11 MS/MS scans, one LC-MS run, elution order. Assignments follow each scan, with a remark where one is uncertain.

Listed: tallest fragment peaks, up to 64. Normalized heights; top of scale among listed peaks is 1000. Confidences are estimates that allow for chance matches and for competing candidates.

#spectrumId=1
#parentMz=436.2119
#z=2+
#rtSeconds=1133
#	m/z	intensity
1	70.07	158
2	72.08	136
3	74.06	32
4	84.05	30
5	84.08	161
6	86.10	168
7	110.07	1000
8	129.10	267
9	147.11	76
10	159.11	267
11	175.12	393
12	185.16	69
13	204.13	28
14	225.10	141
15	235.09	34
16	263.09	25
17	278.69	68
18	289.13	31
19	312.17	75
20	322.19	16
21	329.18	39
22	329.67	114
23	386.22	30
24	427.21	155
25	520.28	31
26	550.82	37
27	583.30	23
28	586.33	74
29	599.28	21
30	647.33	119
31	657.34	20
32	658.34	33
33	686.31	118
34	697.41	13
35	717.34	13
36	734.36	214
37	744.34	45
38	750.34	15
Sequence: HSGNFPGR
Reliability: 35%
Fragment assignments: 70.07 -> imm(P); 110.07 -> imm(H); 175.12 -> y1; 225.10 -> b2; 312.17 -> y3-NH3; 427.21 -> precursor-H2O 2+; 647.33 -> y6; 717.34 -> y7-NH3; 734.36 -> y7

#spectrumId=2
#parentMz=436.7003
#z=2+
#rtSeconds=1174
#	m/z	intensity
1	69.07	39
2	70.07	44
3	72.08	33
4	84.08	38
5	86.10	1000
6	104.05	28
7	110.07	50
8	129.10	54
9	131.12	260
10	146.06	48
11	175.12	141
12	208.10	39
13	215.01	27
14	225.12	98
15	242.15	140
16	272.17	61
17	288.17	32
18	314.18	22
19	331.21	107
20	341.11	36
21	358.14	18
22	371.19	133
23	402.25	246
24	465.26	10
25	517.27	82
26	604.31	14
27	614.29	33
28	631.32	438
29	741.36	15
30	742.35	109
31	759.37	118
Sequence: no confident match

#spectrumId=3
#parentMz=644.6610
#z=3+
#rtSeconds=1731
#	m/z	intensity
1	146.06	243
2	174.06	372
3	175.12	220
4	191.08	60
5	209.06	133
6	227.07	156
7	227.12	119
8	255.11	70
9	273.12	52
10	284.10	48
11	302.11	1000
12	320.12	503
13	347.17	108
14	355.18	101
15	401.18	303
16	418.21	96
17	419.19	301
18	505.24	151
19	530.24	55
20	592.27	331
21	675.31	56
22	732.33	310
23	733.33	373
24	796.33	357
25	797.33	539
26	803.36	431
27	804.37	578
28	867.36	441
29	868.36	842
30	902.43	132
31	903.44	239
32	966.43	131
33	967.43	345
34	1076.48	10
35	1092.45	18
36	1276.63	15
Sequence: no confident match

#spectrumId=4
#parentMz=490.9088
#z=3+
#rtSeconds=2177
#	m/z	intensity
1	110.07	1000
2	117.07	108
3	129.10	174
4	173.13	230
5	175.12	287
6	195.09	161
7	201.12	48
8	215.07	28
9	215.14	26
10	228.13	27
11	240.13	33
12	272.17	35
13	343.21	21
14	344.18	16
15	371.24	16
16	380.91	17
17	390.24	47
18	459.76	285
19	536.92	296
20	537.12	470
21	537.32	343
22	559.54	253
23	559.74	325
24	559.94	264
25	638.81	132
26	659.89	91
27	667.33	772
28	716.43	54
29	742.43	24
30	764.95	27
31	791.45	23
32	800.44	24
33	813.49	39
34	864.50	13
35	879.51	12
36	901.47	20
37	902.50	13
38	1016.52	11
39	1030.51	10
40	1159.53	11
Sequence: HGNEDTIREMLR
Reliability: 80%
Fragment assignments: 110.07 -> imm(H); 175.12 -> y1; 195.09 -> b2; 215.14 -> internal TI; 344.18 -> y5-NH3 2+; 371.24 -> internal TIR; 459.76 -> y7 2+; 638.81 -> y10 2+; 667.33 -> y11 2+; 800.44 -> y6-NH3; 1016.52 -> y8-NH3

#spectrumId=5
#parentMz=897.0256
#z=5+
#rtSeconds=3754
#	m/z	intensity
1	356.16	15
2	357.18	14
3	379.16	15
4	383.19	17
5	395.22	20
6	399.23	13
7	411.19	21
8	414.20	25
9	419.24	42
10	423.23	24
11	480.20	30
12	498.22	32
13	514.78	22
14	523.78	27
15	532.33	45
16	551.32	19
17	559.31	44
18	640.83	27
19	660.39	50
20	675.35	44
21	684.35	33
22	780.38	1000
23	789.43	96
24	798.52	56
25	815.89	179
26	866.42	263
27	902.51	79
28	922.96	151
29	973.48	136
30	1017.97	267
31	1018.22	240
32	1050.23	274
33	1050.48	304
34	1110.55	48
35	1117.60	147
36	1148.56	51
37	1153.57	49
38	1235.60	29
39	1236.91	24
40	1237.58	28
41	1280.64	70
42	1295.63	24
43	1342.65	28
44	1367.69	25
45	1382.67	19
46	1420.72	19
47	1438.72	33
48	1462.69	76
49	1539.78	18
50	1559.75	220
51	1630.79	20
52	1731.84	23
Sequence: unidentified
A peptide near this m/z would explain some peaks: PAHILQEISGAYSATTTITAPPSGGQQNGGEKFEK/4 at m/z 897.20, with 419.24 -> b4; 532.33 -> b5; 551.32 -> y4; 660.39 -> b6; 789.43 -> b7; 902.51 -> b8; 1117.60 -> b11; 1367.69 -> b13; 1438.72 -> b14; 1462.69 -> y14; 1539.78 -> b15; 1559.75 -> y15; 1630.79 -> y16; 1731.84 -> y17

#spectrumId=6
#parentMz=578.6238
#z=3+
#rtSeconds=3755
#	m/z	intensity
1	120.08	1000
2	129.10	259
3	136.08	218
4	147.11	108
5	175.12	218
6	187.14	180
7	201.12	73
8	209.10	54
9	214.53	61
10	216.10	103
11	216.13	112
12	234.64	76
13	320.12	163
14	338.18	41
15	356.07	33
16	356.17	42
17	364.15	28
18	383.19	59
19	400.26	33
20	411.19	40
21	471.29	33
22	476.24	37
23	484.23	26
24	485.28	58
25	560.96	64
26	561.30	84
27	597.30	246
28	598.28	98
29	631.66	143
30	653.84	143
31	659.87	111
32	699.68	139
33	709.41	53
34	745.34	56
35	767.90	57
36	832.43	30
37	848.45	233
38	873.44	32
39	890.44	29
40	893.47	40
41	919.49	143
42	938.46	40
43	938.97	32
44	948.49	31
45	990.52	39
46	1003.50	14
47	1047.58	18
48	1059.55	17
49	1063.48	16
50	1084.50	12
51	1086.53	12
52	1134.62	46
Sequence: unidentified

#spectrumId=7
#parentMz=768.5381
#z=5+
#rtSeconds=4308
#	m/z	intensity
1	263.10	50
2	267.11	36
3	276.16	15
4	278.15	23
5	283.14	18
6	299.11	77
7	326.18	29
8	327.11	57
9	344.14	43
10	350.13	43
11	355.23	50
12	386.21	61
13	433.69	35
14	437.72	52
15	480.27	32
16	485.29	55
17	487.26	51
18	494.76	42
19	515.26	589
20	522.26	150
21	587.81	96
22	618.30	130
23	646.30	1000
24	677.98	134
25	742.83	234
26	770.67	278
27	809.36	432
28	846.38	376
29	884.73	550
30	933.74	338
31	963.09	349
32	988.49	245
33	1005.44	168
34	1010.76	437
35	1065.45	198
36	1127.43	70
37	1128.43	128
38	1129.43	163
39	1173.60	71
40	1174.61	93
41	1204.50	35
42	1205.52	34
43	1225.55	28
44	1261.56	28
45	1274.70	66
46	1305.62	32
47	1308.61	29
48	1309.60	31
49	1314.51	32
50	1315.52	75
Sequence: no confident match

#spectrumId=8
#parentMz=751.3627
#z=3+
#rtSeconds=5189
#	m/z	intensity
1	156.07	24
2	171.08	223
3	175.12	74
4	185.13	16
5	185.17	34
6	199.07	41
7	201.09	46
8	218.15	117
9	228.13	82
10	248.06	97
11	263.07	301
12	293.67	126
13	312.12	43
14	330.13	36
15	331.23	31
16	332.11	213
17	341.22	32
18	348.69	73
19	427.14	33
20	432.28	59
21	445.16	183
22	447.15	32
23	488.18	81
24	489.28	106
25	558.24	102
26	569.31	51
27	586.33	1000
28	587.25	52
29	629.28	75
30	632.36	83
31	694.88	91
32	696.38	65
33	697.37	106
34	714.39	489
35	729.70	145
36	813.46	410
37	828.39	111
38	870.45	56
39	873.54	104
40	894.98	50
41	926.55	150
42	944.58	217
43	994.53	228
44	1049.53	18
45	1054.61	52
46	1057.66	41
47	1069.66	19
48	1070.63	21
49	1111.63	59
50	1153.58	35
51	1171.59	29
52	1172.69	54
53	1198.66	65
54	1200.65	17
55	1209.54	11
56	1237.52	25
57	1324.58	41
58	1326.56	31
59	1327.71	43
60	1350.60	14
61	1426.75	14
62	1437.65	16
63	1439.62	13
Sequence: not identified

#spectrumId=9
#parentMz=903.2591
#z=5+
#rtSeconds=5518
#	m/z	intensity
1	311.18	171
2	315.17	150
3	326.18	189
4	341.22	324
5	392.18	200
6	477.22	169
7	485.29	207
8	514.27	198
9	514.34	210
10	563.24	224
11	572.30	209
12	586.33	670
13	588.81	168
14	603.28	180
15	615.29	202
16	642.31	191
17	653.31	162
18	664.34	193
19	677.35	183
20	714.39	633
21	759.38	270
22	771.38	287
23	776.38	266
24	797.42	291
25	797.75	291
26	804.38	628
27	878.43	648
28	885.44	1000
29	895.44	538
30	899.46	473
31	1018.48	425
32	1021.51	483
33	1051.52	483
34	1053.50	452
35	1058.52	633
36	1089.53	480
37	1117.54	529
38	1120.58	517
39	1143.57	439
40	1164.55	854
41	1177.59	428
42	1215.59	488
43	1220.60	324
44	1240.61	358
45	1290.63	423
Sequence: none found

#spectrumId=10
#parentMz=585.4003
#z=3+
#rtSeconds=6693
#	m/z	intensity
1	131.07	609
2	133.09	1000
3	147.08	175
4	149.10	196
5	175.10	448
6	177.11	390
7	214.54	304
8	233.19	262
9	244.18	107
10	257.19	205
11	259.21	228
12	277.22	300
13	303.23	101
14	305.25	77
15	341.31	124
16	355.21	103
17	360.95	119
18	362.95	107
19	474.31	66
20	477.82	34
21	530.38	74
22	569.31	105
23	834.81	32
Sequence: not identified

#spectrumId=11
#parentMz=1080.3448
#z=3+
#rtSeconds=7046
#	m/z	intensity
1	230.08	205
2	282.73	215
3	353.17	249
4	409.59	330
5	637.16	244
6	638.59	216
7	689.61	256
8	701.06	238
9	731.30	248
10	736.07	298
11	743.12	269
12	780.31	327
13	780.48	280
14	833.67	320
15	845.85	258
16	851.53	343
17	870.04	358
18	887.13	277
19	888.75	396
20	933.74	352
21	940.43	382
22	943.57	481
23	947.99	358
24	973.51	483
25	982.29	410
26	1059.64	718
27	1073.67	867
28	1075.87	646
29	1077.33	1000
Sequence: none found

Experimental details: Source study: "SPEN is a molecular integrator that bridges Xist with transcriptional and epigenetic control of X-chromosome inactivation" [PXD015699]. Biological source: Mus musculus. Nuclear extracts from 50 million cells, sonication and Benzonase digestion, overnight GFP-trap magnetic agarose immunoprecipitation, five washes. Protein cleavage by trypsin. Measured on Q Exactive HF-X (HCD).